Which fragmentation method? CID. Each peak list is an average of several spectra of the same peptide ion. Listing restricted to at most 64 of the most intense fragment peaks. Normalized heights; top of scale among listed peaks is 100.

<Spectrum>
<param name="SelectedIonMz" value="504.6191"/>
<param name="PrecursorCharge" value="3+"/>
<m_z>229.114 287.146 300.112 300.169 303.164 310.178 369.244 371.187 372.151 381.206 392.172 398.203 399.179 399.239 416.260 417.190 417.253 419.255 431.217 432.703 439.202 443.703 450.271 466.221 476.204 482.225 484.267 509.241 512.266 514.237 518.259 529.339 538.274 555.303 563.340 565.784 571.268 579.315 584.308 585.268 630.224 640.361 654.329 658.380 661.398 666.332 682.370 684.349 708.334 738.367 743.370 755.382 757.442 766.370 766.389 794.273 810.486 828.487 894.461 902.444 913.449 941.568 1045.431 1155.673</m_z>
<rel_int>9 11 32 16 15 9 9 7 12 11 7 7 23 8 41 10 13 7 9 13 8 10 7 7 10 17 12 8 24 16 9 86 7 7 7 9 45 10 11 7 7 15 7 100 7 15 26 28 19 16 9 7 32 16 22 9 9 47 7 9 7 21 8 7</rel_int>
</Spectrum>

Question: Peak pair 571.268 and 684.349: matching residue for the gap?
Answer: gap=113.081; residue=leucine or isoleucine (L/I); residue mass=113.084

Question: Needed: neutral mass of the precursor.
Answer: 1510.835 Da, from (m/z − 1.00728) × 3.

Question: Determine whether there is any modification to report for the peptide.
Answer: None.

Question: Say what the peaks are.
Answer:
416.260	y3
529.339	y4
658.380	y5
757.442	y6
828.487	y7
941.568	y8
1155.673	y10
571.268	b6
684.349	b7
755.382	b8
399.239	y3-NH3
640.361	y5-H2O
810.486	y7-H2O
666.332	b7-H2O
229.114	internal-VE
300.112	internal-PSD
399.179	internal-PSDV
484.267	internal-ELLQ
512.266	internal-PSDVL

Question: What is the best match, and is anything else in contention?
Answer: TAPSDVLAVELLQR
Confidence: 0.99

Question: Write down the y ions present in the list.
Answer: y3, y4, y5, y6, y7, y8 and y10.